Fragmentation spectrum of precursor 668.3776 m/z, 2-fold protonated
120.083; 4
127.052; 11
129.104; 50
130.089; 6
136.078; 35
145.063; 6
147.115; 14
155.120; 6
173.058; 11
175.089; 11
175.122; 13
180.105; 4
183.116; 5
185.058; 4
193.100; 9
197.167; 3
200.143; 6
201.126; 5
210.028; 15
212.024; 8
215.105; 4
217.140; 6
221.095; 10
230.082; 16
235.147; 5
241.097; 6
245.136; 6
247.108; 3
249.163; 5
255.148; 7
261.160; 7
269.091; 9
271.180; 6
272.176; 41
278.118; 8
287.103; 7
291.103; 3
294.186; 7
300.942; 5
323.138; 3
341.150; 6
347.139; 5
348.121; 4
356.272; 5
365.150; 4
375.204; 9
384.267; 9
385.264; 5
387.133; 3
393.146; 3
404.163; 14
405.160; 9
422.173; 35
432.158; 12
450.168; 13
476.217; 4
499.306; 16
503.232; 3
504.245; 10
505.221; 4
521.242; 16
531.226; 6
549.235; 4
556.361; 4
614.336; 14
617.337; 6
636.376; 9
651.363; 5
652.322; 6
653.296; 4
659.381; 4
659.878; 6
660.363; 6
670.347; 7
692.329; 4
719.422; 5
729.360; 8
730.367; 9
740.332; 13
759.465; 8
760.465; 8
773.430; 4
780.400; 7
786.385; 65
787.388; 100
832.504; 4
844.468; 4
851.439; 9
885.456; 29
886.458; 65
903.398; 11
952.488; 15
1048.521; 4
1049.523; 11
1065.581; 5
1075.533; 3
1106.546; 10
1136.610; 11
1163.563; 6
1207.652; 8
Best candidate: KAALTAYIENNK [confident, 99%]
PTMs: none
Calculated mass: 1334.7194 Da
Precursor mass error: +15.9 ppm
Share of listed intensity explained: 21%
Cleavages seen: 11 of 11
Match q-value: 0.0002
From protein: Lipid II isoglutaminyl synthase (glutamine-hydrolyzing) subunit GatD (gatD, A0A2X0RZ09)
Position in protein: 78-89
Organism: Brochothrix thermosphacta
Observed mass: 1334.741 Da
Peak labels:
m/z 129.104: y1-H2O
m/z 130.089: y1-NH3
m/z 136.078: imm Y
m/z 147.115: y1
m/z 183.116: b2-NH3
m/z 200.143: b2
m/z 261.160: y2
m/z 271.180: b3
m/z 356.272: a4
m/z 375.204: y3
m/z 384.267: b4
m/z 504.245: y4
m/z 617.337: y5
m/z 719.422: b7
m/z 780.400: y6
m/z 832.504: b8
m/z 851.439: y7
m/z 952.488: y8
m/z 1065.581: y9
m/z 1136.610: y10
m/z 1207.652: y11

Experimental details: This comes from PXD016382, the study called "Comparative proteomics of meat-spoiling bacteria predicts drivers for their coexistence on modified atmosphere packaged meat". Conditions of this sample: material: bacterial cells; medium: meat simulation medium; time: exponential growth phase. The enzyme used for digestion was trypsin. Precursors were fragmented using HCD; instrument: Q Exactive HF-X.